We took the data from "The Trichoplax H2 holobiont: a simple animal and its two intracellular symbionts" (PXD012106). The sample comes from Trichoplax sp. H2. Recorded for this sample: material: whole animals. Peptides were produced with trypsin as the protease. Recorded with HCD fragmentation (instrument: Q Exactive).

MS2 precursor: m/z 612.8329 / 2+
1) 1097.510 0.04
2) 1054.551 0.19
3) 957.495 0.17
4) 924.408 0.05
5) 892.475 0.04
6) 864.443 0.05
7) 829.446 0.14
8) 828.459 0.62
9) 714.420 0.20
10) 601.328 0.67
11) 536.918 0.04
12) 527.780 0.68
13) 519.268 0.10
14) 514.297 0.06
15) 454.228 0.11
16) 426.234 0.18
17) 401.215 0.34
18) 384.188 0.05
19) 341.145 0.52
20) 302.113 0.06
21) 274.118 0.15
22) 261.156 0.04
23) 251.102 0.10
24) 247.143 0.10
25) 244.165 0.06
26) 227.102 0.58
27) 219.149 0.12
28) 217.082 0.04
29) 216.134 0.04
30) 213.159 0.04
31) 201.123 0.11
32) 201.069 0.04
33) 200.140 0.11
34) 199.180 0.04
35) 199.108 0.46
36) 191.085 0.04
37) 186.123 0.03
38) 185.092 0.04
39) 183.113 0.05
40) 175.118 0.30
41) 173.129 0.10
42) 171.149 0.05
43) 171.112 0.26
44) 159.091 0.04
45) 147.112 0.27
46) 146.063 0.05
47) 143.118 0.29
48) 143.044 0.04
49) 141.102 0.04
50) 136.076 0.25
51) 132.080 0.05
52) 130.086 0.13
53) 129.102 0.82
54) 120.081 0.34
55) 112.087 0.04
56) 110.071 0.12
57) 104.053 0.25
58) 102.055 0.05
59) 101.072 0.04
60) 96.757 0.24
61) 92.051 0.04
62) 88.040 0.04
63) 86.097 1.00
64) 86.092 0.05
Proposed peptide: VAPENISLPER (99%)
Elemental formula: C53H89N15O18; From protein: THO complex subunit 5 homolog (TRIADDRAFT_59730, B3S699); Residues: 177-187; Residues the ladder does not order: V1-A2, P9-E10
Ion assignments:
1) 1097.510 0.04 (?)
2) 1054.551 0.19 (y9)
3) 957.495 0.17 (y8)
4) 924.408 0.05 (?)
5) 892.475 0.04 (?)
6) 864.443 0.05 (?)
7) 829.446 0.14 (?)
8) 828.459 0.62 (y7)
9) 714.420 0.20 (y6)
10) 601.328 0.67 (y5)
11) 536.918 0.04 (?)
12) 527.780 0.68 (y9++)
13) 519.268 0.10 (y9-NH3++)
14) 514.297 0.06 (y4)
15) 454.228 0.11 (internal PENI)
16) 426.234 0.18 (?)
17) 401.215 0.34 (y3)
18) 384.188 0.05 (y3-NH3)
19) 341.145 0.52 (internal PEN)
20) 302.113 0.06 (?)
21) 274.118 0.15 (?)
22) 261.156 0.04 (?)
23) 251.102 0.10 (?)
24) 247.143 0.10 (?)
25) 244.165 0.06 (?)
26) 227.102 0.58 (internal PE)
27) 219.149 0.12 (?)
28) 217.082 0.04 (?)
29) 216.134 0.04 (?)
30) 213.159 0.04 (?)
31) 201.123 0.11 (internal IS)
32) 201.069 0.04 (?)
33) 200.140 0.11 (?)
34) 199.180 0.04 (?)
35) 199.108 0.46 (internal PE-CO)
36) 191.085 0.04 (?)
37) 186.123 0.03 (?)
38) 185.092 0.04 (?)
39) 183.113 0.05 (internal IS-H2O)
40) 175.118 0.30 (y1)
41) 173.129 0.10 (internal IS-CO)
42) 171.149 0.05 (?)
43) 171.112 0.26 (b2)
44) 159.091 0.04 (?)
45) 147.112 0.27 (?)
46) 146.063 0.05 (?)
47) 143.118 0.29 (a2)
48) 143.044 0.04 (?)
49) 141.102 0.04 (?)
50) 136.076 0.25 (?)
51) 132.080 0.05 (?)
52) 130.086 0.13 (?)
53) 129.102 0.82 (?)
54) 120.081 0.34 (?)
55) 112.087 0.04 (imm. R-NH3)
56) 110.071 0.12 (?)
57) 104.053 0.25 (?)
58) 102.055 0.05 (imm. E)
59) 101.072 0.04 (?)
60) 96.757 0.24 (?)
61) 92.051 0.04 (?)
62) 88.040 0.04 (?)
63) 86.097 1.00 (imm. L/I)
64) 86.092 0.05 (?)